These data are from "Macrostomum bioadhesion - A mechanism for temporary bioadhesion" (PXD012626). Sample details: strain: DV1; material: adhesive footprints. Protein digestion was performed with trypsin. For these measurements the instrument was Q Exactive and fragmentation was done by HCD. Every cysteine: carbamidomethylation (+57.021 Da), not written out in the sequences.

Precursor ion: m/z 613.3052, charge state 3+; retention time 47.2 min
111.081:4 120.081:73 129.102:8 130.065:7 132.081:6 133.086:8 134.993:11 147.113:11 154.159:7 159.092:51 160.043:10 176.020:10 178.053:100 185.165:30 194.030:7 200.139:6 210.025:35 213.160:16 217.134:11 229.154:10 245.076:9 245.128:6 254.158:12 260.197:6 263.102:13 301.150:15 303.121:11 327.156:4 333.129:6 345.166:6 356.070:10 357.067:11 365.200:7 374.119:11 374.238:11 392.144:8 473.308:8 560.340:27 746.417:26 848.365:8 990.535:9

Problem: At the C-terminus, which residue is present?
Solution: K, lysine.

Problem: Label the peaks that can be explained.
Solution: imm. F at 120.08, y1-18 at 129.10, y1 at 147.11, imm. W at 159.09, a2 at 185.17, b2 at 213.16, internal PF-28 at 217.13, internal DE at 245.08, internal PF at 245.13, y2 at 260.20, internal FD at 263.10, internal SVN at 301.15, y6-17^2+ at 365.20, internal DEE at 374.12, y3 at 374.24, internal FDE at 392.14, y4 at 473.31, y5 at 560.34, y6 at 746.42, b7 at 848.37, y8 at 990.54

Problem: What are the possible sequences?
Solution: VLFDEEDPFWSVNIK [very strong]

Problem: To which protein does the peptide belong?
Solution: VWFD domain-containing protein (A0A1I8H5S9), residues 518 to 532; the same sequence is also encoded elsewhere (other genes: 3).

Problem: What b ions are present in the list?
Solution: b2 and b7.

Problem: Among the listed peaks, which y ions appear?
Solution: y1, y2, y3, y4, y5, y6 and y8.

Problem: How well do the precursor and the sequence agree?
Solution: Theoretical m/z 613.3051; mass error +0.2 ppm.